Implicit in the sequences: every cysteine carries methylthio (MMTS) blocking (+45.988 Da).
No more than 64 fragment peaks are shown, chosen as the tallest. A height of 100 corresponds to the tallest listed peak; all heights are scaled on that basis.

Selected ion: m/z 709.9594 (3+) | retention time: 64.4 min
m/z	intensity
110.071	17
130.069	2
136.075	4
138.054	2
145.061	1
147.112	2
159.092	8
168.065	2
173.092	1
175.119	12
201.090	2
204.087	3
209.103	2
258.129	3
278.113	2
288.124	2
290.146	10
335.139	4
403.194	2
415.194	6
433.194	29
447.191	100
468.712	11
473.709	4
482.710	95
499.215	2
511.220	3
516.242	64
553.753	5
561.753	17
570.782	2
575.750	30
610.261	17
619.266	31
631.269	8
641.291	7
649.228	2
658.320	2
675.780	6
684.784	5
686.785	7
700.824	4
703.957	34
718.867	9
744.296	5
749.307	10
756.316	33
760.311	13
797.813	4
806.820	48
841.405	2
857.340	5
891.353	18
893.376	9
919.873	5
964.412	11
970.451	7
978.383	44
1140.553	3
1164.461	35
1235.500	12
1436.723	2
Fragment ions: 175.119: y1 +R, 290.146: y2 +D, 516.242: y4 +PE, 631.269: y5 +D, 760.311: y6 +E, 891.353: y7 +M, 978.383: y8 +S, 1164.461: y9 +W, 1235.500: y10 +A, 686.785: y11^2+ +H, 744.296: y12^2+ +D, 857.340: y14^2+ +PE, 415.194: b3 +REE, 641.291: b5 +PE, 756.316: b6 +D, 893.376: b7 +H, 447.191: b7^2+, 964.412: b8 +A, 482.710: b8^2+, 575.750: b9^2+ +W, 619.266: b10^2+ +S, 684.784: b11^2+ +M, 749.307: b12^2+ +E, 806.820: b13^2+ +D, 919.873: b15^2+ +PE, 201.090: y3-H2O^2+, 499.215: y4-NH3, 473.709: b8-H2O^2+, 610.261: b10-H2O^2+, 675.780: b11-H2O^2+, 797.813: b13-H2O^2+, 703.957: precursor-H2O^3+, 209.103: int HA, 110.071: immonium H, 159.092: immonium W
Top candidate: REEPEDHAWSMEDPEDR (0.99)
Mods: none; Calculated monoisotopic mass: 2126.8600 Da; Explained intensity: 85%; Backbone bonds with an ion: 12 of 16; Precursor neutral mass: 2126.856 Da

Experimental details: The sample was taken from Heligmosomoides polygyrus bakeri. Experimental condition: material: excretory-secretory products; time: L4 stage (6 days post infection). Enzymatic digestion was performed using trypsin. The instrument was LTQ Orbitrap Elite.